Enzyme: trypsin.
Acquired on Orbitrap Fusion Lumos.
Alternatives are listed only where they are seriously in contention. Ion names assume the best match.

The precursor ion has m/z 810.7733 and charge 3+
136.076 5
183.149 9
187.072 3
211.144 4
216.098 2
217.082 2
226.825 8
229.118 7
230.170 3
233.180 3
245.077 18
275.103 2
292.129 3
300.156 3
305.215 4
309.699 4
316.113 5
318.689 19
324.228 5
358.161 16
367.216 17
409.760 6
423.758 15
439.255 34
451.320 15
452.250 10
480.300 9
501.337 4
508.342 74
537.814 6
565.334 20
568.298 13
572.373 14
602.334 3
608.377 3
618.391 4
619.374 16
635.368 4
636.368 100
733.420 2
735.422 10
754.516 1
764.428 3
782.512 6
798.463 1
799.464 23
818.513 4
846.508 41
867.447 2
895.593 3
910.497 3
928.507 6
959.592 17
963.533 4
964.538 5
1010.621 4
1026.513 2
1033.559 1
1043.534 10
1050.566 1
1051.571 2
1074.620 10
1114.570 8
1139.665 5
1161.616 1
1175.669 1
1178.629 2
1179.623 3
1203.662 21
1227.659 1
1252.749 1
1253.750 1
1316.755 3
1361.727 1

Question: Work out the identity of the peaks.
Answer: y1 at 451.320, y2 at 508.342, y4 at 799.464, y5 at 928.507, y6 at 1043.534, y7 at 1114.570, y8 at 1227.659, b1 at 452.250, b2 at 565.334, b3 at 636.368, b4 at 733.420, b5 at 846.508, b6 at 959.592, b7 at 1074.620, b8 at 1203.662, b9 at 1316.755, y3-H2O at 618.391, y3-NH3 at 619.374, y5-H2O at 910.497, y6-NH3 at 1026.513, b2-CH4SO at 501.337, b3-CH4SO at 572.373, b5-CH4SO at 782.512, b6-CH4SO at 895.593, b7-CH4SO at 1010.621, b8-CH4SO at 1139.665, b9-CH4SO at 1252.749, a3 at 608.377, a5 at 818.513, a8 at 1175.669, int(PI-CO) at 183.149, int(AD) at 187.072, int(PI) at 211.144, int(DE-CO) at 217.082, int(LD) at 229.118, int(DE) at 245.077, int(YQ) at 292.129, int(IAD) at 300.156, int(ADE) at 316.113, int(PIL) at 324.228, int(LDE) at 358.161, int(PILD) at 439.255, int(PILDE) at 568.298, immonium Y at 136.076, whole tag at 305.215, b9-CH4SO isotope at 1253.750

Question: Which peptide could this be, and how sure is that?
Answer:
  (tmtpro)-M(ox)IAPILDEIADEYQGK(tmtpro) - confident